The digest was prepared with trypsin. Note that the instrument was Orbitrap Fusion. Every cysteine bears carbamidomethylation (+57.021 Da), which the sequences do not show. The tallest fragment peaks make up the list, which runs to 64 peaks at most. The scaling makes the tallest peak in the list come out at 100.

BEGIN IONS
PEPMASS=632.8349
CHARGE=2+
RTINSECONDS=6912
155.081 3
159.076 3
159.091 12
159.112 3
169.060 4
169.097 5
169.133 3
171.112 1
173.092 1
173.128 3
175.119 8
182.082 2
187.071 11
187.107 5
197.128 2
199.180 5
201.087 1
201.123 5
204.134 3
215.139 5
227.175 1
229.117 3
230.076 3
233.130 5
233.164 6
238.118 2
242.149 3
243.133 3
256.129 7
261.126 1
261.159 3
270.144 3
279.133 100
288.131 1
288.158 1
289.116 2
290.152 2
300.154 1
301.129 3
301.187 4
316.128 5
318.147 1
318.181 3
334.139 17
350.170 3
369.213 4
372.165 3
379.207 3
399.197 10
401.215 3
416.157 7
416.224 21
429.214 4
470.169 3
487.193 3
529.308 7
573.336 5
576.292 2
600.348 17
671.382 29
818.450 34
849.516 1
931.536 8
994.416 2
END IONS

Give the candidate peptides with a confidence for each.
EGFLFAALPGSR
Estimated confidence: 0.99

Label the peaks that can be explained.
818.450 -> y_8+; 671.382 -> y_7+; 416.224 -> y_4+; 334.139 -> b_3+; 600.348 -> y_6+; 187.071 -> b_2+; 399.197 -> y_4-NH3+; 175.119 -> y_1+; 931.536 -> y_9+; 529.308 -> y_5+; 233.164 -> internal-FL-CO; 316.128 -> b_3-H2O+; 429.214 -> b_4-H2O+; 169.060 -> b_2-H2O+; 261.159 -> internal-FL; 401.215 -> y_8-NH3++; 159.076 -> a_2+; 155.081 -> internal-PG; 318.181 -> internal-GFL; 290.152 -> internal-FAA

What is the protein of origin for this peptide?
UDP-N-acetylmuramoyl-L-alanyl-D-glutamate--2,6-diaminopimelate ligase (murE, Q5LU76, Ruegeria pomeroyi), residues 35 to 46.

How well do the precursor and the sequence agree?
Theoretical m/z 632.8379; mass error -4.7 ppm.